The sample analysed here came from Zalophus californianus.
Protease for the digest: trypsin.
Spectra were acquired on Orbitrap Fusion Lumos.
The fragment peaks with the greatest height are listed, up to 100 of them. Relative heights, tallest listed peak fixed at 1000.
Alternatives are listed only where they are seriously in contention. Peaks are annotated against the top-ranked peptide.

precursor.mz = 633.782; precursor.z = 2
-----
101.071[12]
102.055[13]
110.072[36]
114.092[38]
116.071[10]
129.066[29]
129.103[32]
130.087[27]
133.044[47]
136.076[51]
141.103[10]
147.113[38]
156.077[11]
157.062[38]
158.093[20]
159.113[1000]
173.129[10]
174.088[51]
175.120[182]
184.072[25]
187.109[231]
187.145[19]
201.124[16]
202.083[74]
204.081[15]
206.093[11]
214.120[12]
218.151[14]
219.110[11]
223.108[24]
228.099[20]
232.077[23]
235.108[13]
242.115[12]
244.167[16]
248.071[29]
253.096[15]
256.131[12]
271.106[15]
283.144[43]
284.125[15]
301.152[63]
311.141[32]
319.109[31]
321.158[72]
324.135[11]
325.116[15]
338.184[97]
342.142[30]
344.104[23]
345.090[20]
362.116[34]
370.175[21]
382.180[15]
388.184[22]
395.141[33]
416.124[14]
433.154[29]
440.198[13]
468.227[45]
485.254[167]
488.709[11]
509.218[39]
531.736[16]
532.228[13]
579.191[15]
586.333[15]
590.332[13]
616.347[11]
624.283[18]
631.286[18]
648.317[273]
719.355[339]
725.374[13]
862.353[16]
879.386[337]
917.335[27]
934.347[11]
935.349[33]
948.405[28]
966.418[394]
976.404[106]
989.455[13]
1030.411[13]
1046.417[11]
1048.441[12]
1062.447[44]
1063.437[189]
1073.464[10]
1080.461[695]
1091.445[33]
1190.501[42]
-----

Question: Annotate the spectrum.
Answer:
175.12	y1
338.18	y2
485.25	y3
648.32	y4
719.36	y5
879.39	y6
440.20	y6²⁺
966.42	y7
1080.46	y8
187.11	b2
301.15	b3
388.18	b4
158.09	y1-NH3
321.16	y2-NH3
468.23	y3-NH3
631.29	y4-NH3
862.35	y6-NH3
948.41	y7-H2O
1062.45	y8-H2O
1063.44	y8-NH3
283.14	b3-H2O
284.13	b3-NH3
370.18	b4-H2O
159.11	a2
174.09	internal NS-CO
184.07	internal NS-H2O
202.08	internal NS
204.08	internal C[Carbamidomethyl]A-CO
214.12	internal VN
232.08	internal C[Carbamidomethyl]A
235.11	internal AY
248.07	internal SC[Carbamidomethyl]
311.14	internal YF
319.11	internal SC[Carbamidomethyl]A
344.10	internal NSC[Carbamidomethyl]-H2O
362.12	internal NSC[Carbamidomethyl]
382.18	internal AYF
395.14	internal C[Carbamidomethyl]AY
433.15	internal NSC[Carbamidomethyl]A
133.04	imm. C(cam)
136.08	imm. Y

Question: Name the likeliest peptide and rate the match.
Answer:
- SVNSC[Carbamidomethyl]AYFYR (confidence 99%)

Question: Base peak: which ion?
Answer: It is a2 at m/z 159.113: the first 2 residues (SV), charge 1+, minus CO.

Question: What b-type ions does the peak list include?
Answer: b2, b3 and b4.

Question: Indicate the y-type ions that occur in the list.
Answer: y1, y2, y3, y4, y5, y6, y7 and y8.

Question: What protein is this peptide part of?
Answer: C4b-binding protein alpha chain isoform X1 (C4BPA, A0A6J2ESF8), residues 413 to 422.